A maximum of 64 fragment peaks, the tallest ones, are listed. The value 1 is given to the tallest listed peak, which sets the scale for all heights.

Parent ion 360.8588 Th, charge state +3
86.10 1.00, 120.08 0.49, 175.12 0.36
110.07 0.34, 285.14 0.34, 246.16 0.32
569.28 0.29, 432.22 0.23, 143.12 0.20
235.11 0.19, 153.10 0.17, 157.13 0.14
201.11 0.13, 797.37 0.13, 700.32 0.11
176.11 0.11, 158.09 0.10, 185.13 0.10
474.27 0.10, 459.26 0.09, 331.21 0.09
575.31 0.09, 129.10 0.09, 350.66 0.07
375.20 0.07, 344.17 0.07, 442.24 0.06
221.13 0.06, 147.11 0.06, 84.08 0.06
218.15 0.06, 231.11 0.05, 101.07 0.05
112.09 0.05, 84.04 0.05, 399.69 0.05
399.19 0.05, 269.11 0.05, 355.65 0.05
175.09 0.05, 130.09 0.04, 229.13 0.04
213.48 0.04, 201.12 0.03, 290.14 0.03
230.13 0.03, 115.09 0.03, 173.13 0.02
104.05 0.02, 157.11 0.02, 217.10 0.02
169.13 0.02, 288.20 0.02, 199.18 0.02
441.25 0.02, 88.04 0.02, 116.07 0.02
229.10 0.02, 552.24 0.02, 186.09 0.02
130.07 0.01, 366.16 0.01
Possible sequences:
  IAVPMHGEAR | 0.50
  LAVPMHGEAR | 0.50
Precursor neutral mass: 1079.555 Da
Fragment matches for the leading candidate: 84.04 imm(E-H2O), 86.10 imm(L/I), 104.05 imm(M), 110.07 imm(H), 112.09 imm(R-NH3), 157.11 y1-H2O, 157.13 a2, 158.09 y1-NH3, 175.12 y1, 185.13 b2, 201.11 int PM-CO, 229.10 int PM, 229.13 y2-NH3, 246.16 y2, 269.11 int MH, 285.14 y5++, 350.66 y6++, 366.16 int PMH, 375.20 y3, 399.19 y7++, 399.69 y7++ M+1, 432.22 y4, 569.28 y5, 700.32 y6, 797.37 y7

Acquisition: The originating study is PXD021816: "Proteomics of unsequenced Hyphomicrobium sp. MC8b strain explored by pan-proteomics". The sample derives from Hyphomicrobium sp. MC8b. enzyme=trypsin. The mass spectrometer was Q Exactive HF.